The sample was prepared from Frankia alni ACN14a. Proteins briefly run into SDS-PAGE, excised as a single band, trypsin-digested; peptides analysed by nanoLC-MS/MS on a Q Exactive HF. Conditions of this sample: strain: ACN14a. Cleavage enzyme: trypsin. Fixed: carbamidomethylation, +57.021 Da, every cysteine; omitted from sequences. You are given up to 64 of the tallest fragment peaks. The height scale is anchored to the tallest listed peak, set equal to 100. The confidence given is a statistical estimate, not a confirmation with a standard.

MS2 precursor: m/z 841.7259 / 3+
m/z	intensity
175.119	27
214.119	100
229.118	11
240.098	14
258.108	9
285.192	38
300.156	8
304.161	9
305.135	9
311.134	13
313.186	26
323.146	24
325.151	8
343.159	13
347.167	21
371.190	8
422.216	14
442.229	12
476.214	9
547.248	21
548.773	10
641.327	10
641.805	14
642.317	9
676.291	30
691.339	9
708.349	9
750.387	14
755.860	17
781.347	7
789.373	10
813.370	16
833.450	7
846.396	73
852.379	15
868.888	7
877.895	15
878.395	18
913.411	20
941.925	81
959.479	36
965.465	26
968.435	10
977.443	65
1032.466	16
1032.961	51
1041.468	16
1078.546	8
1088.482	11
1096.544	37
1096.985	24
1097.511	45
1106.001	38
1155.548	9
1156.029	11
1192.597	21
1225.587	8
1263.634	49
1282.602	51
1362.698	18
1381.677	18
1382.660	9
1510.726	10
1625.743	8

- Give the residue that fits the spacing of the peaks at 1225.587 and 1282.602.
  Peak-to-peak difference 57.015; matches glycine (G), residue mass 57.021.

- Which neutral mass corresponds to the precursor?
  Neutral mass: 2522.156 Da; formula: (m/z − 1.00728) × 3.

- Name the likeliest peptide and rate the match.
  AAAVEQAGAEDEVGEHLGIEAEGDR
Assignment confidence: confident, 99%

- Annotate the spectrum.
  214.12	b3
941.93	y18²⁺
846.40	y8
977.44	y19²⁺
1282.60	y12
1032.96	y20-NH3²⁺
285.19	a4
1106.00	y21²⁺
1096.54	y10
959.48	y9
676.29	y6
175.12	y1
313.19	b4
1096.99	y21-H2O²⁺
547.25	y5
347.17	y3
913.41	y17²⁺
878.40	y16²⁺ iso1
1381.68	y13
755.86	y14²⁺
813.37	y15²⁺
1041.47	y20²⁺
1032.47	y20-H2O²⁺
877.90	y16²⁺
641.81	y12²⁺
240.10	internal-EQ-H2O
442.23	b5
229.12	internal-VE
1510.73	y14
789.37	y7
968.44	y19-H2O²⁺
641.33	b7
548.77	y10²⁺
476.21	y4
691.34	y13²⁺
258.11	internal-EQ
1225.59	y11
300.16	internal-AVE
1625.74	y15
371.19	internal-AAVE
868.89	y16-H2O²⁺

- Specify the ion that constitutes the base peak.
  At m/z 214.119 the ion is b3, which denotes the first 3 residues (AAA), charge 1+.

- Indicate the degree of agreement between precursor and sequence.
  A theoretical m/z of 841.7246 puts the error at +1.5 ppm.

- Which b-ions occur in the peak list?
  b3, b4, b5 and b7.

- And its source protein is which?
  DUF3027 domain-containing protein (FRAAL6731, Q0RB34), residues 164 to 188.